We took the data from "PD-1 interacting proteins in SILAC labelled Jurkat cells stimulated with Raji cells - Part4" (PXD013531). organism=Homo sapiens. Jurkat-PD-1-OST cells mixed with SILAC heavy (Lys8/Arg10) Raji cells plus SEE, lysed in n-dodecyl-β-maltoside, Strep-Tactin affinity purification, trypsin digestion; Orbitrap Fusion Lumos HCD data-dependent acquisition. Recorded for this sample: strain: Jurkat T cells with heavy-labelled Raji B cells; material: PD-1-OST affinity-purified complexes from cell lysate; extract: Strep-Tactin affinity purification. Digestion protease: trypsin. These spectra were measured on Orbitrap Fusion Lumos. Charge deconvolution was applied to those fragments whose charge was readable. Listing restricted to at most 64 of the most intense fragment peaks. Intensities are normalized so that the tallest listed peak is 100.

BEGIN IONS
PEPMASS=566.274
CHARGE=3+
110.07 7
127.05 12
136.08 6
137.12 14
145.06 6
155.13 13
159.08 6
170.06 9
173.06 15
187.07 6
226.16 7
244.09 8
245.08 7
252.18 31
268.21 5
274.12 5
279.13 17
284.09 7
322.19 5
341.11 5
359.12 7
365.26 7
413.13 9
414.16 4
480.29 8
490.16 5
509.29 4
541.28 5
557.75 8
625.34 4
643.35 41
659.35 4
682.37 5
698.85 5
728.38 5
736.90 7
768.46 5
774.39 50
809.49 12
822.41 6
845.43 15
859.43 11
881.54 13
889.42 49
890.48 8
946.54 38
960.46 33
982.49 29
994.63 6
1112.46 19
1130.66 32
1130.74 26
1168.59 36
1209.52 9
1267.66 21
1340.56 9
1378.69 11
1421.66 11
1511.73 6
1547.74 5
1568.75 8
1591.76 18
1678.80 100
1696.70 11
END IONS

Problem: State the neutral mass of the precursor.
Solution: From (m/z − 1.00728) × 3 we get 1695.800 Da.

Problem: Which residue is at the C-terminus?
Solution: K (lysine).

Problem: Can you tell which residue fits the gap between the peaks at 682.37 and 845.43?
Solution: Peak-to-peak difference 163.06; matches tyrosine (Y), residue mass 163.06.

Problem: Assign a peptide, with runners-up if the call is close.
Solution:
1. QGDEVSVHYDPMIAK[Label:13C(6)15N(2)] [high]

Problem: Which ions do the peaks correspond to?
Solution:
155.13 y1
226.16 y2
682.37 y6
845.43 y7
982.49 y8
541.28 y9++
1168.59 y10
1267.66 y11
698.85 y12++
1511.73 y13
1568.75 y14
137.12 y1-H2O
1378.69 y12-H2O
284.09 b3-NH3
413.13 b4-NH3
1112.46 b10-H2O
1209.52 b11-H2O
1340.56 b12-H2O
110.07 imm(H)
136.08 imm(Y)

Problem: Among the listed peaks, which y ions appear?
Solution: y1, y2, y6, y7, y8, y9, y10, y11, y12, y13 and y14.

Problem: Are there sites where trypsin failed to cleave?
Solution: No, none.